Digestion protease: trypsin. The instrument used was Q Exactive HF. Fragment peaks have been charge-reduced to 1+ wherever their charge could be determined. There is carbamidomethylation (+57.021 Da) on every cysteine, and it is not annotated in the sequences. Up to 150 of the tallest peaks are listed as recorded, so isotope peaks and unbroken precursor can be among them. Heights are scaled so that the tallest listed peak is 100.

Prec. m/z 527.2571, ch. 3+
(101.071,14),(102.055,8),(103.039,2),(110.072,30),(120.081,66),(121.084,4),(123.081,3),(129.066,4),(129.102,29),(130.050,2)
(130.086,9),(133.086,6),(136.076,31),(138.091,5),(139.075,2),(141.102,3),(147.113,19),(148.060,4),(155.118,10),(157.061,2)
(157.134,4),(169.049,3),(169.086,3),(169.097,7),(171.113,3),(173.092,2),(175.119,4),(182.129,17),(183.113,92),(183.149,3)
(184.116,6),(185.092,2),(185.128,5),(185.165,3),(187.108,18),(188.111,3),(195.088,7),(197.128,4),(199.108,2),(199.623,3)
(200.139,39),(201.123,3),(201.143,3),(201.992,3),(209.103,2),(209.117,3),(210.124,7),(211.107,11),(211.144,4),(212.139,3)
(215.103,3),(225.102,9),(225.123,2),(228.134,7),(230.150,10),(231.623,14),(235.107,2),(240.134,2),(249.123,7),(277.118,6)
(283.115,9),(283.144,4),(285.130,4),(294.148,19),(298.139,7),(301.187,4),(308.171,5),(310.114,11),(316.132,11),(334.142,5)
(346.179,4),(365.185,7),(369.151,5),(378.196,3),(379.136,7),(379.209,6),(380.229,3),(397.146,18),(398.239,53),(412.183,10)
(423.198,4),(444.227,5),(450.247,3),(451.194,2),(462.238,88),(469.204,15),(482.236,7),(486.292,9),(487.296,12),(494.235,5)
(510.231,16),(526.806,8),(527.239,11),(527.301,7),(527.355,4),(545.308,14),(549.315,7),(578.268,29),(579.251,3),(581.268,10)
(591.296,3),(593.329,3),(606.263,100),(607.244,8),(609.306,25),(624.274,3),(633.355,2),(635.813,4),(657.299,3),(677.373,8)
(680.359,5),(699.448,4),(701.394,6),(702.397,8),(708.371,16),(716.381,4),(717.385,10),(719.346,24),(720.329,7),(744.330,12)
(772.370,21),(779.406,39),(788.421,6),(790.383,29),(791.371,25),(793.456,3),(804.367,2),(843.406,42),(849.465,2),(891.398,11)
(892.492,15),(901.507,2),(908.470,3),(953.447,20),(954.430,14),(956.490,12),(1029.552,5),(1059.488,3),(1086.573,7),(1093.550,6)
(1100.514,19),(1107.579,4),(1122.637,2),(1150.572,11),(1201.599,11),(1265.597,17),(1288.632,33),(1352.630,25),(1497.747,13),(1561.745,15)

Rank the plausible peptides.
QVSN[+0.9840]GHIAYFPAM[+15.9949]K
Confidence in the match: almost certain

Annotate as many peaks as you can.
[(101.07, "a1"), (110.07, "imm H"), (120.08, "imm F"), (121.08, "imm F 13C"), (129.10, "y1-18"), (130.09, "y1-17"), (136.08, "imm Y"), (141.10, "int. PA-28"), (147.11, "y1"), (157.13, "int. IA-28"), (169.10, "int. PA"), (185.13, "int. IA"), (187.11, "int. VS"), (188.11, "int. VS 13C"), (195.09, "int. GH"), (199.62, "y4-64(2+)"), (200.14, "a2"), (201.14, "a2 13C"), (210.12, "b2-18"), (211.11, "b2-17"), (228.13, "b2"), (230.15, "y2-64"), (231.62, "y4(2+)"), (235.11, "int. AY"), (277.12, "y2-17"), (294.15, "y2"), (298.14, "b3-17"), (301.19, "y3-64"), (308.17, "int. GHI"), (310.11, "int. N[+0.9840]GH"), (316.13, "int. PAM[+15.9949]"), (365.19, "y3"), (379.21, "int. GHIA"), (397.15, "int. SN[+0.9840]GH"), (398.24, "y4-64"), (412.18, "b4-18"), (423.20, "int. N[+0.9840]GHI"), (444.23, "y4-18"), (462.24, "y4"), (469.20, "b5-18"), (545.31, "y5-64"), (606.26, "b6-18"), (607.24, "b6-17"), (609.31, "y5"), (624.27, "b6"), (708.37, "y6-64"), (719.35, "b7-18"), (720.33, "b7-17"), (772.37, "y6"), (779.41, "y7-64"), (790.38, "b8-18"), (791.37, "b8-17"), (843.41, "y7"), (892.49, "y8-64"), (953.45, "b9-18"), (954.43, "b9-17"), (956.49, "y8"), (1029.55, "y9-64"), (1086.57, "y10-64"), (1093.55, "y9"), (1100.51, "b10-18"), (1150.57, "y10"), (1201.60, "y11-64"), (1265.60, "y11"), (1288.63, "y12-64"), (1352.63, "y12")]